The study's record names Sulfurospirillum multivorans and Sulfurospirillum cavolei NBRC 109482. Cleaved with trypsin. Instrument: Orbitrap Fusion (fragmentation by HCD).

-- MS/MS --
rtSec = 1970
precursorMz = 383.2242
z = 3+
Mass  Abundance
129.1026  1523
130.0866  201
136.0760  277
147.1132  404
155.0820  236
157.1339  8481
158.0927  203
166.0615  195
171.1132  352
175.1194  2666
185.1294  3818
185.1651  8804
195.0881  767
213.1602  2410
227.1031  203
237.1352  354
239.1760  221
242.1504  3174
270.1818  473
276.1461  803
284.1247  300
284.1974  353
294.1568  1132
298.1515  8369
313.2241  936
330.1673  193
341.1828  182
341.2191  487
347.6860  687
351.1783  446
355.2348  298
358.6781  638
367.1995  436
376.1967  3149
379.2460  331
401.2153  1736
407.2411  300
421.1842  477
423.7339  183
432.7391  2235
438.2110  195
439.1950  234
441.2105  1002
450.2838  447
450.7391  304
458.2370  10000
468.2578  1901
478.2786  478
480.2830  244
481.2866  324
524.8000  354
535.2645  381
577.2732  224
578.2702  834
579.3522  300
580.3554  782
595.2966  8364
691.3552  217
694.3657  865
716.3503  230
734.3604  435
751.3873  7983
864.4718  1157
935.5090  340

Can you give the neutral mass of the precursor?
1146.651 Da, the result of (m/z minus 1.00728) times 3.

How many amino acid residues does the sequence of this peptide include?
It contains 11 residues.

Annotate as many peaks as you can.
| m/z | ion |
|---|---|
| 175.1194 | y1 +R |
| 401.2153 | y3 +PE |
| 458.2370 | y4 +G |
| 595.2966 | y5 +H |
| 298.1515 | y5 2+ |
| 694.3657 | y6 +V |
| 347.6860 | y6 2+ |
| 751.3873 | y7 +G |
| 376.1967 | y7 2+ |
| 864.4718 | y8 +I |
| 432.7391 | y8 2+ |
| 935.5090 | y9 +A |
| 468.2578 | y9 2+ |
| 524.8000 | y10 2+ +L |
| 213.1602 | b2 +VL |
| 284.1974 | b3 +A |
| 158.0927 | y1-NH3 |
| 441.2105 | y4-NH3 |
| 578.2702 | y5-NH3 |
| 734.3604 | y7-NH3 |
| 423.7339 | y8-H2O 2+ |
| 185.1651 | a2 |
| 155.0820 | int. GP |
| 157.1339 | int. LA-CO |
| 171.1132 | int. IG |
| 185.1294 | int. LA |
| 195.0881 | int. HG |
| 227.1031 | int. PE |
| 237.1352 | int. VH |
| 242.1504 | int. AIG |
| 270.1818 | int. IGV |
| 284.1247 | int. GPE |
| 294.1568 | int. GVH |
| 341.2191 | int. AIGV |
| 351.1783 | int. GVHG |
| 355.2348 | int. LAIG |
| 407.2411 | int. IGVH |
| 421.1842 | int. HGPE |

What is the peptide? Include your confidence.
VLAIGVHGPER - firm, 99%

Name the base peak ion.
m/z 458.2370 represents y4, namely the last 4 residues (GPER), charge 1+.

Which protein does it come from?
YkgG-like protein (SMUL_1317, A0AA86DXW8, Sulfurospirillum multivorans), residues 161 to 171.

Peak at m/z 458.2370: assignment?
m/z 458.2370 corresponds to y4, i.e. the last 4 residues (GPER), charge 1+.

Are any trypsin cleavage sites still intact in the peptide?
Missed cleavages: none.